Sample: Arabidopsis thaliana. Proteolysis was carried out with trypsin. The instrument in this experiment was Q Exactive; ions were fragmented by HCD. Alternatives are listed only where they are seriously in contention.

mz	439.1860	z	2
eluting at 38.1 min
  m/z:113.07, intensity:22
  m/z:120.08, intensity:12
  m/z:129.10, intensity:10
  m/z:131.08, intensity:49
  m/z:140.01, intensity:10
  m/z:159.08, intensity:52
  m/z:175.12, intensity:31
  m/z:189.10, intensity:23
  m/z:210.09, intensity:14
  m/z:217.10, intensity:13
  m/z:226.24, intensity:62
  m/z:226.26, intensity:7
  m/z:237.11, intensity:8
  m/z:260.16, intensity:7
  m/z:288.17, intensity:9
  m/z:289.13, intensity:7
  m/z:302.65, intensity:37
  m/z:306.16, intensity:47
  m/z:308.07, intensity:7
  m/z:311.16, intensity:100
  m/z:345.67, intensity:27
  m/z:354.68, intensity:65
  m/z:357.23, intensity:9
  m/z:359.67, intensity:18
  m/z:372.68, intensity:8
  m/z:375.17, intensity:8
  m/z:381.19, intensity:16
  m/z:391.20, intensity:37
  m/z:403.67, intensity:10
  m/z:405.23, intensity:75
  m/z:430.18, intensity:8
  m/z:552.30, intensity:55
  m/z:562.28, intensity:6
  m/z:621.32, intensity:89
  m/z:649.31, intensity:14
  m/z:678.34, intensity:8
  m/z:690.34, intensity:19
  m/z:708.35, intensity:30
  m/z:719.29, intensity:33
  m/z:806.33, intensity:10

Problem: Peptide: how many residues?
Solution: 7 residues.

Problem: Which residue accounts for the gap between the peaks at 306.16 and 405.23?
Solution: They sit 99.07 apart, and that matches valine (V) (residue mass 99.07).

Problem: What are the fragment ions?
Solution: imm. F at 120.08 | a2 at 131.08 | b2 at 159.08 | y1 at 175.12 | y2-NH3 at 289.13 | y2 at 306.16 | b3-H2O at 308.07 | y5-H3PO4^2+ at 311.16 | y6-H3PO4^2+ at 354.68 | b4-H3PO4 at 375.17 | y6^2+ at 403.67 | y3 at 405.23 | p-H2O^2+ at 430.18 | y4 at 552.30 | y5-H3PO4 at 621.32 | y6-H3PO4 at 708.35 | y5 at 719.29 | y6 at 806.33

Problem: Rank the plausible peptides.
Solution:
1. ASS(ph)FVMR, 99%

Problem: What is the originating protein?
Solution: Syntaxin-123 (SYP123, Q9ZQZ8), residues 254 to 260.